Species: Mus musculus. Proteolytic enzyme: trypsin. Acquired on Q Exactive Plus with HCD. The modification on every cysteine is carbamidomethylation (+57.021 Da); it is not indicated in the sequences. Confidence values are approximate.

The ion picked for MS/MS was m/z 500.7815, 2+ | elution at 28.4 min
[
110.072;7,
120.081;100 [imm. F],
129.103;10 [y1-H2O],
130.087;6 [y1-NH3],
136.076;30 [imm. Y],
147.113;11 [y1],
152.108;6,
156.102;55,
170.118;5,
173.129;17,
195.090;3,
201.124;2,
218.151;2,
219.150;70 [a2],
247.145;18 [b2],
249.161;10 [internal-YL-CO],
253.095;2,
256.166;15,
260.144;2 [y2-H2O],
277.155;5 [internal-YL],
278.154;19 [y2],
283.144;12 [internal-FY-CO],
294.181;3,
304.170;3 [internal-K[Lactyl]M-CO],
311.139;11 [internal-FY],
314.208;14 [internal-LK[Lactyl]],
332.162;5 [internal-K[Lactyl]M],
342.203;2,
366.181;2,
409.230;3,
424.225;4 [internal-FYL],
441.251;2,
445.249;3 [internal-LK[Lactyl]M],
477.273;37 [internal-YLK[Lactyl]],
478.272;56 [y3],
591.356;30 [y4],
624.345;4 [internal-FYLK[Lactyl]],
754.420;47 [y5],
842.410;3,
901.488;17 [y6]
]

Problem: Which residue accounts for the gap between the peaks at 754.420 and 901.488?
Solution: The gap is 147.068, which matches phenylalanine (F), residue mass 147.068.

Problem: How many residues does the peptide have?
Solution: It has 7 residues.

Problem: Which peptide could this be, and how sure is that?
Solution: VFYLK[Lactyl]MK
P(correct): 90%

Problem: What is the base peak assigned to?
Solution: At m/z 120.081 the ion is imm. F, which denotes the immonium ion of phenylalanine.

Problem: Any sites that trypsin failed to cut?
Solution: No site was missed.

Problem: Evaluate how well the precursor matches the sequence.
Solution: Calculation gives m/z 500.7804, hence an error of +2.1 ppm.